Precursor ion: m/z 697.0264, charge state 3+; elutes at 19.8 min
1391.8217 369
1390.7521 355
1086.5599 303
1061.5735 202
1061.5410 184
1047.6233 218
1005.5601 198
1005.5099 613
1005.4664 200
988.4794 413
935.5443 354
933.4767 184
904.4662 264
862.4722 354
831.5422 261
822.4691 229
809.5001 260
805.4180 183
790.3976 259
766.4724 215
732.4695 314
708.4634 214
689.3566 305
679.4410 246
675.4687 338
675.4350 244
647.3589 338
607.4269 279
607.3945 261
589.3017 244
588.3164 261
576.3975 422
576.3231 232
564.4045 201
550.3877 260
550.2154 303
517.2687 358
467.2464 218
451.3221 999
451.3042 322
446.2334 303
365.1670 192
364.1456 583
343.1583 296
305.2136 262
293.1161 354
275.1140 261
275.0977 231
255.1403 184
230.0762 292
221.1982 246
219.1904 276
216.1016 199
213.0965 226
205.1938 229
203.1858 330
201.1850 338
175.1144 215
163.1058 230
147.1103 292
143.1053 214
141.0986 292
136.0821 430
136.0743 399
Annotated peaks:
| m/z | ion |
|---|---|
| 451.3221 | y1 |
| 564.4045 | y2 |
| 679.4410 | y3 |
| 766.4724 | y4 |
| 576.3231 | b3 |
| 647.3589 | b4 |
| 862.4722 | b6 |
| 933.4767 | b7 |
| 1061.5410 | b8 |
| 305.2136 | intact tag |
Interpretation: [+304.2054]-DVGASQAQMMSDIK[+304.2054]
Certainty: 0.99
Modifications: an iTRAQ 8-plex tag on the N-terminus and an iTRAQ 8-plex tag on K14 | Formula: C73[13C]14H149N23[15N]2O29S2 | Monoisotopic mass: 2088.0805 Da | Share of listed intensity explained: 17% | Precursor neutral mass: 2088.057 Da | Order not shown by the fragments: D1-G3, S5-Q6

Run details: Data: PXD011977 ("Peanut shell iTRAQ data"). Sample from Arachis hypogaea. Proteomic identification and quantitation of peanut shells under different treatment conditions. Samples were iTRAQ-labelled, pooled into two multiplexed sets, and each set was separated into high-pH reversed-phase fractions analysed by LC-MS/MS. The sample: run type: fraction series; material: shell; extract: high-pH reversed-phase peptide fraction; itraq channels: mixed treatment conditions. Digestion of the proteins employed trypsin. Spectrometer: TripleTOF 5600.